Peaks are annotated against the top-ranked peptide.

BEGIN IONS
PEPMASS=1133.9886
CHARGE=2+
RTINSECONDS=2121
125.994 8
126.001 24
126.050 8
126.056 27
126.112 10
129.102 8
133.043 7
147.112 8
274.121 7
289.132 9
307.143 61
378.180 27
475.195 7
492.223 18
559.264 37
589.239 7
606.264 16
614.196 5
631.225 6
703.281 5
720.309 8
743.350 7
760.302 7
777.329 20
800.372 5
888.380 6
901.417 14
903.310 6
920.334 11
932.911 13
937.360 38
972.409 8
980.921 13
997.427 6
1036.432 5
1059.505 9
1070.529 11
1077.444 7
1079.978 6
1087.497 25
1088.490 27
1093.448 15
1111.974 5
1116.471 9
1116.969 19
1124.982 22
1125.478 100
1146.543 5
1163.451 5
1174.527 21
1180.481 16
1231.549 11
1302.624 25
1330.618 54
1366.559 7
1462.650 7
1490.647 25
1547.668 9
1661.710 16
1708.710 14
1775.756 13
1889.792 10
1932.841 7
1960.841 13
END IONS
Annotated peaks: 147.112 y1, 307.143 y2, 378.180 y3, 492.223 y4, 606.264 y5, 720.309 y6, 777.329 y7, 937.360 y8, 1036.432 y9, 1093.448 y10, 1180.481 y11, 1366.559 y12, 1708.710 y16, 932.911 y17++, 997.427 y18++, 1077.444 y19++, 274.121 b2, 559.264 b4, 743.350 b6, 800.372 b7, 901.417 b8, 1087.497 b9, 1174.527 b10, 1231.549 b11, 1330.618 b12, 1490.647 b13, 1547.668 b14, 1661.710 b15, 1775.756 b16, 888.380 b16++, 1889.792 b17, 1960.841 b18, 980.921 b18++, 129.102 y1-H2O, 289.132 y2-H2O, 475.195 y4-NH3, 589.239 y5-NH3, 703.281 y6-NH3, 760.302 y7-NH3, 920.334 y8-NH3, 1163.451 y11-NH3, 972.409 b18-NH3++, 1059.505 a9, 1302.624 a12, 1462.650 a13, 1932.841 a18, 1124.982 p-H2O++, 1125.478 p-NH3++, 133.043 imm C(cam), 1088.490 b9 iso1
Peptide call: LC[+57.0215]ERPSGTWSGVC[+57.0215]GNNNAC[+57.0215]K (0.99)
Elemental formula: C90H143N31O32S3
Intensity explained: 85%
Cleavages seen: 18 of 19
Measured neutral mass: 2265.963 Da

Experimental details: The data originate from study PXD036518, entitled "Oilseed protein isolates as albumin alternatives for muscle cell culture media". Conditions of this sample: organism: Brassica napus; material: rapeseed protein isolate; extract: alkaline extraction, acid precipitation, soluble at pH 7.2, ultrafiltration 3 kDa. Peptides were produced with trypsin as the protease. Fragmentation by HCD; spectra measured on Orbitrap Exploris 480.